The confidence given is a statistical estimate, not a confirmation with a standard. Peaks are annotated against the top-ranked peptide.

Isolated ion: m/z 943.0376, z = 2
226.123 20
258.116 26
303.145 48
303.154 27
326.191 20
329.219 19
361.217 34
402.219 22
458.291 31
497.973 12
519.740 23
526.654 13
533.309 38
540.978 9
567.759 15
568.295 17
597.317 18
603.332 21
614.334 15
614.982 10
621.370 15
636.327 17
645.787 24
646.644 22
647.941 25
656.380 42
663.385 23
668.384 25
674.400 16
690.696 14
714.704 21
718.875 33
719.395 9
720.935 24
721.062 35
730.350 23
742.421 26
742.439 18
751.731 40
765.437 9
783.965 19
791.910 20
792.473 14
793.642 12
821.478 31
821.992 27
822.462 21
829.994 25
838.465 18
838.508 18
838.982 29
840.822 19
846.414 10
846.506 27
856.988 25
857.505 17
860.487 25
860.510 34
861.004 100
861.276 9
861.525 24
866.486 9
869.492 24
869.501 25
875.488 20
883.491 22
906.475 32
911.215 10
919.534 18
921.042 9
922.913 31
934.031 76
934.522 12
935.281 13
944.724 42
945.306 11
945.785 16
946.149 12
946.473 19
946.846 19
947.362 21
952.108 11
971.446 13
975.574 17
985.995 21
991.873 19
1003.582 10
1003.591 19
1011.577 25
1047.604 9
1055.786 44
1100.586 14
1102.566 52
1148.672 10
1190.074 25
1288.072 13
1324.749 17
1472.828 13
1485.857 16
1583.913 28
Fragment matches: 303.145 is y2 +HF, 402.219 is y3 +V, 719.395 is y6 +GLF, 875.488 is y7 +R, 1003.582 is y8 +K, 1324.749 is y11 +LAH, 821.478 is y14++ +LGF, 856.988 is y15++ +A, 674.400 is b7, 742.439 is b14++, 860.487 is b16++ +VH, 656.380 is b7-H2O, 1148.672 is b11-H2O, 934.031 is p-H2O++, 934.522 is p-NH3++
Proposed peptides:
* ATALGFLAHKRGLFVHF | 0.99
Modified residues: none | Monoisotopic mass: 1884.0523 Da | Mass error: +4.4 ppm | Bonds covered: 10 of 16 | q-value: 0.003 | Source protein: Amine oxidase [flavin-containing] B (Maob, Q8BW75) | Position in protein: 504-520 | Organism: Mus musculus | Order taken from the database: A1-T2, L4-F6, A8-H9, G12-F14

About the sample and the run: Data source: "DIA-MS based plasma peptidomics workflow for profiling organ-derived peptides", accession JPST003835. The origin of the sample is Mus musculus. Sample details: material: liver; extract: endogenous peptide extract. The experiment did not involve protease digestion of the sample. Instrument = timsTOF HT.